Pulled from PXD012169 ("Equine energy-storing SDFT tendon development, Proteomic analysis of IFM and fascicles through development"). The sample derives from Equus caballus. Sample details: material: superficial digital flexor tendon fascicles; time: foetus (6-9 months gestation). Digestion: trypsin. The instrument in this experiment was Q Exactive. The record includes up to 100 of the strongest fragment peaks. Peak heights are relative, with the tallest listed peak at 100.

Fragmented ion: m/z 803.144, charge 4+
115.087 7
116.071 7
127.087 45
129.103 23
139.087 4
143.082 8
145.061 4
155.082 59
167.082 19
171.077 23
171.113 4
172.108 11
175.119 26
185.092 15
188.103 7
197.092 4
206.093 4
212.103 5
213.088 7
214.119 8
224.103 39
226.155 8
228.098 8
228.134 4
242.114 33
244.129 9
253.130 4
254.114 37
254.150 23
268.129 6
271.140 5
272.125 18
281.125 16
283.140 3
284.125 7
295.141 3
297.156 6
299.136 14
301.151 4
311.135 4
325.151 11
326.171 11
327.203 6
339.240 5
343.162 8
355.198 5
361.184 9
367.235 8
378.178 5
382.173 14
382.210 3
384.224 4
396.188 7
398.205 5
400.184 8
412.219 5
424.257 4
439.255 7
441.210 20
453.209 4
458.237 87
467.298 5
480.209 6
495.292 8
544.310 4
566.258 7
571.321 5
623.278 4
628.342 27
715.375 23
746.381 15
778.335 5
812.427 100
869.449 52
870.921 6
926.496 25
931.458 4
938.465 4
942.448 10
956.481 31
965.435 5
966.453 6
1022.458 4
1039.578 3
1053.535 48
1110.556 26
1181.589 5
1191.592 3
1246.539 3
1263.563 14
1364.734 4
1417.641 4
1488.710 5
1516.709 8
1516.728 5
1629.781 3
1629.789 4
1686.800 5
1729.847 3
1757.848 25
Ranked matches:
- GPSGPP[+15.9949]GPDGNKGEPGVLGAP[+15.9949]GTAGPSGPSGLPGER (moderate)
What each peak is: 812.427 y8 | 458.237 y4 | 155.082 b2 | 869.449 y9 | 1053.535 y11 | 127.087 a2 | 224.103 b3-18 | 254.114 internal-P[+15.9949]GT-18 | 242.114 b3 | 956.481 y10 | 628.342 y6 | 175.119 y1 | 1110.556 y12 | 1757.848 b20 | 715.375 y7 | 254.150 internal-PGV | 171.077 internal-P[+15.9949]G | 441.210 y4-17 | 167.082 internal-PS-18 | 272.125 internal-P[+15.9949]GT | 281.125 b4-18 | 185.092 internal-PS | 299.136 b4 | 1263.563 b14 | 325.151 internal-GPP[+15.9949]G | 361.184 y3 | 214.119 a3 | 367.235 internal-PGVL | 400.184 internal-P[+15.9949]GTAG | 143.082 internal-P[+15.9949]G-28 | 1516.709 b17 | 495.292 internal-PGVLGA | 343.162 internal-AP[+15.9949]GT | 284.125 internal-GEP | 566.258 b7 | 213.088 internal-PD | 396.188 b5 | 327.203 internal-GVLG | 268.129 internal-GPP[+15.9949] | 480.209 internal-PP[+15.9949]GPD | 870.921 b20-17^2 | 398.205 y8-17^2 | 412.219 internal-KGEP | 1181.589 y13 | 571.321 y5 | 271.140 a4 | 378.178 b5-18 | 1488.710 a17 | 1686.800 b19 | 355.198 internal-LGAP[+15.9949] | 778.335 b9 | 1417.641 b16 | 145.061 internal-SG | 171.113 internal-LG | 938.465 y10-18 | 623.278 b14-18^2 | 1629.789 b18 | 424.257 internal-PGVLG | 1246.539 b14-17 | 1729.847 a20